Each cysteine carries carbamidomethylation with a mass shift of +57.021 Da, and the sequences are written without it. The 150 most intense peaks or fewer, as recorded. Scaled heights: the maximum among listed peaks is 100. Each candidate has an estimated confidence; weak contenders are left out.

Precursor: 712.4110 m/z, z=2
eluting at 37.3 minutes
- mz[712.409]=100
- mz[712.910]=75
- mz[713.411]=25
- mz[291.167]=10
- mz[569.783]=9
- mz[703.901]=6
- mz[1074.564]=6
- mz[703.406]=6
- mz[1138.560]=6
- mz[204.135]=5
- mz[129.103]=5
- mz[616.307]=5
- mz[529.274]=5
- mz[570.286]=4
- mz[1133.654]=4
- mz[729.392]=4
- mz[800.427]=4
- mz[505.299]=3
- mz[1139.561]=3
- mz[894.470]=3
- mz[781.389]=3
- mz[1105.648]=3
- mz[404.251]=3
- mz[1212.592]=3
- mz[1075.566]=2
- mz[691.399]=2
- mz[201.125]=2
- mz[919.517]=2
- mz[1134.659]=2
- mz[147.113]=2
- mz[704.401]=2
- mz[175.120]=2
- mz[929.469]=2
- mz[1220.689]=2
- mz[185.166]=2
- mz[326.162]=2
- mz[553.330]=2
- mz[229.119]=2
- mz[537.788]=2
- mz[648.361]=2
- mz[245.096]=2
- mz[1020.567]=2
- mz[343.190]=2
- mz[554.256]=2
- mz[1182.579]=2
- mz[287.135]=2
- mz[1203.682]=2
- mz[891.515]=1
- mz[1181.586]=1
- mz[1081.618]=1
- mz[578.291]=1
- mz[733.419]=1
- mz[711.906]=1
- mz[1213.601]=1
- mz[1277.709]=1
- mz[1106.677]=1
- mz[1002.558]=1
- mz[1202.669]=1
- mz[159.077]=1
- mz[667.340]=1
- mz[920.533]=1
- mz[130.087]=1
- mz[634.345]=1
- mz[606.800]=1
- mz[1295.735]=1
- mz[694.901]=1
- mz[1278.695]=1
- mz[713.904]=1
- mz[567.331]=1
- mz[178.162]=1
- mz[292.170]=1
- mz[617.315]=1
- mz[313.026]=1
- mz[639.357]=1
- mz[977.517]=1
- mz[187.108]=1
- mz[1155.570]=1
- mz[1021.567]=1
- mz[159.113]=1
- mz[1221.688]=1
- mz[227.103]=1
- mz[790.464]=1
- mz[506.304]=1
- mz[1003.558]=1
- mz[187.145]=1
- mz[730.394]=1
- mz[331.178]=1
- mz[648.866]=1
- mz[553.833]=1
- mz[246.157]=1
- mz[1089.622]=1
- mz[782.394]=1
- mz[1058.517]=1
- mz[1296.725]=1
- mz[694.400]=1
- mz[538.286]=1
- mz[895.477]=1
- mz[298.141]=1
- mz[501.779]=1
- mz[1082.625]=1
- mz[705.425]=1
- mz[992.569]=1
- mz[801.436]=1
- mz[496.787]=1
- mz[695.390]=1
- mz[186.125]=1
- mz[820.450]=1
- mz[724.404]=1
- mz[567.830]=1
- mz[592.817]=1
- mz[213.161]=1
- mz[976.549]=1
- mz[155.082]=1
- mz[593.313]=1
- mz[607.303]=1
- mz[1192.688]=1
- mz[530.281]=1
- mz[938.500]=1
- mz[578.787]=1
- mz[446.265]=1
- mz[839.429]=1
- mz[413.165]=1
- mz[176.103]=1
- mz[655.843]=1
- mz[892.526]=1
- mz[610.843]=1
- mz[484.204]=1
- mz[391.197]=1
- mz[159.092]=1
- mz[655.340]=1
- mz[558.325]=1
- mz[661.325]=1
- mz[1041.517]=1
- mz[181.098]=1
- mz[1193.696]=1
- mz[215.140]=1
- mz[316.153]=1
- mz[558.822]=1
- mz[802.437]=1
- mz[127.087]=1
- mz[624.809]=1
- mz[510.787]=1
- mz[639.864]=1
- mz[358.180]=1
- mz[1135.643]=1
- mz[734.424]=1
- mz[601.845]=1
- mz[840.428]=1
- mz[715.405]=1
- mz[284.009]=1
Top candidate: WRYKVSVTLSGK
Assignment confidence: 99%
Molecular formula: C66H106N18O17
Theoretical neutral mass: 1422.7983 Da
Precursor error: +6.4 ppm
From protein: Pancreatic triacylglycerol lipase (PNLIP, P16233)
Position in protein: 355-366
Protein's organism: Homo sapiens
Precursor neutral mass: 1422.807 Da
Order not shown by the fragments: W1-R2, Y3-K4
Ion assignments:
- precursor++, 712.409
- precursor++ iso1, 712.910
- precursor++ iso2, 713.411
- y3, 291.167
- precursor-NH3++, 703.901
- precursor-H2O++, 703.406
- y2, 204.135
- y1-H2O, 129.103
- b9, 1133.654
- y5, 505.299
- y4, 404.251
- y7, 691.399
- b7, 919.517
- b9 iso1, 1134.659
- y1, 147.113
- precursor-NH3++ iso1, 704.401
- b10, 1220.689
- b2-NH3, 326.162
- b8, 1020.567
- b2, 343.190
- b10-H2O iso1, 1203.682
- y10, 1081.618
- b5, 733.419
- b11, 1277.709
- b8-H2O, 1002.558
- b10-H2O, 1202.669
- y1-NH3, 130.087
- b4, 634.345
- b9++, 567.331
- y3 iso1, 292.170
- b11++, 639.357
- y2-NH3, 187.108
- b8 iso1, 1021.567
- b10 iso1, 1221.688
- y8, 790.464
- y5 iso1, 506.304
- b8-H2O iso1, 1003.558
- b8-H2O++, 501.779
- y10 iso1, 1082.625
- a5, 705.425
- a8, 992.569
- y2-H2O, 186.125
- b6, 820.450
- b9++ iso1, 567.830
- a10, 1192.688
- b10++, 610.843
- imm. W, 159.092
- b9-H2O++, 558.325
- a10 iso1, 1193.696
- b9-H2O++ iso1, 558.822
- b8++, 510.787
- b11++ iso1, 639.864
- b5 iso1, 734.424
- b10-H2O++, 601.845
- b5-H2O, 715.405

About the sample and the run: The biological material was derived from Homo sapiens. Protease used: trypsin. Fragmentation type: HCD.